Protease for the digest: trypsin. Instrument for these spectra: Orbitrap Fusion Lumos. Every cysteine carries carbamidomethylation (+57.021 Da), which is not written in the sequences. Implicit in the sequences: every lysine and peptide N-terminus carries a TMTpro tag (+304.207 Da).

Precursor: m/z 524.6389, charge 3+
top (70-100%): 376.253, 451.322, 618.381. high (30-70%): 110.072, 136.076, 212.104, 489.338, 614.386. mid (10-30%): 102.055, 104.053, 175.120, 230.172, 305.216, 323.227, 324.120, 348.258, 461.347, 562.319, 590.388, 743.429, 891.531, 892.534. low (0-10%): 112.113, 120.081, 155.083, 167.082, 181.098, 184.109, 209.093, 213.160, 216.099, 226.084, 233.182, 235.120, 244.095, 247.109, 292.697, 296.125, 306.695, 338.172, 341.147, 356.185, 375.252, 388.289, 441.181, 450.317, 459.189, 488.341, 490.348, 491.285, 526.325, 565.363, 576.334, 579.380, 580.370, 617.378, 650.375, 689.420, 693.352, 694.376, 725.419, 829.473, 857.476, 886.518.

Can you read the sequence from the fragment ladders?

Precursor m/z 524.6389 at 3+ works out to 1570.895 Da neutral mass.

Beginning at water plus a proton (19.018), read the y ions from the C-terminus:
y1 451.322: +432.304 = K(+304.21)
y2 614.386: +163.064 = Y
y3 743.429: +129.043 = E
y4 857.476: +114.047 = N
Interval from the last y ion to the full peptide (MH+): 714.43 = an unassigned stretch

b series, N-terminal end first, starting from the mass of a proton (1.007):
b1 376.253: +375.246 = A with the terminal +304.21
b2 489.338: +113.085 = L/I
b3 618.381: +129.043 = E
b5 829.473: +211.092 = possibly N + P (order not shown)
Interval from the last b ion to the full peptide (MH+ less H2O): 724.42 = an unassigned stretch

Across the two ladders, b 618.381 to the complement of y 857.476: 97.05 = P

So the match is AIEPNEYK, and its mass works out to 1570.885 Da. The steps do not tell L from I, so the letters chosen there are not shown by the ladders.

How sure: very high
Annotated peaks:
immonium E	102.06
immonium Y	136.08
int PN-CO	184.11
int PN	212.10
int NE-CO	216.10
int NE-H2O	226.08
int NE	244.10
cleaved tag	305.22
int EPN	341.15
a1	348.26
b1	376.25
y1	451.32
a2	461.35
b2	489.34
a3	590.39
y2	614.39
b3	618.38
y3-H2O	725.42
y3	743.43
b5	829.47
y4	857.48